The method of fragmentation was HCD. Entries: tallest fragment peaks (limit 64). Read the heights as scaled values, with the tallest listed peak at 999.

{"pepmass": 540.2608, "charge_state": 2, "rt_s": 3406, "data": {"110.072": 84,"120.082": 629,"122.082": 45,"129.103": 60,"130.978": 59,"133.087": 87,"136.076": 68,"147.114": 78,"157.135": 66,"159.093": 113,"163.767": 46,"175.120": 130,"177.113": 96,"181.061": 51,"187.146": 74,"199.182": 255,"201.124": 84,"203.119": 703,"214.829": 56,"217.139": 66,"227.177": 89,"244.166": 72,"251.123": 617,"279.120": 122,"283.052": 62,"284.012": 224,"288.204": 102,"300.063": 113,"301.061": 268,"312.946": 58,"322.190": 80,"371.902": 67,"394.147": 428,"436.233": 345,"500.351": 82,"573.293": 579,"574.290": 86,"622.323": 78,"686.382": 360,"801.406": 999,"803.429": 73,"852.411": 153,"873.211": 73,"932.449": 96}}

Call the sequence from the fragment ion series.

The precursor is at m/z 540.2608, its charge is 2+, and its neutral mass is 1078.507 Da.

Starting from water plus a proton (19.018), the y series reads from the C-terminus:
y1 175.120: +156.102 = R
y2 322.190: +147.070 = F
y3 436.233: +114.043 = N
y4 573.293: +137.060 = H
y5 686.382: +113.089 = L/I
y6 801.406: +115.024 = D
y7 932.449: +131.043 = M
What remains between the final y ion and the whole peptide (MH+)? 147.07 = F

The b-ion series, read from the N-terminus, with a start of 1.007 (one proton):
b2 279.120: +278.113 = a gap that fits F + M (order open)
b3 394.147: +115.027 = D

Assigned peptide FMDLHNFR, theoretical mass 1078.502 Da. The mass differences alone cannot distinguish L from I.

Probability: 0.99
Identified fragments:
m/z 175.120: y1
m/z 322.190: y2
m/z 436.233: y3
m/z 573.293: y4
m/z 686.382: y5
m/z 801.406: y6
m/z 932.449: y7
m/z 279.120: b2
m/z 394.147: b3
m/z 251.123: a2
m/z 110.072: immonium H
m/z 120.082: immonium F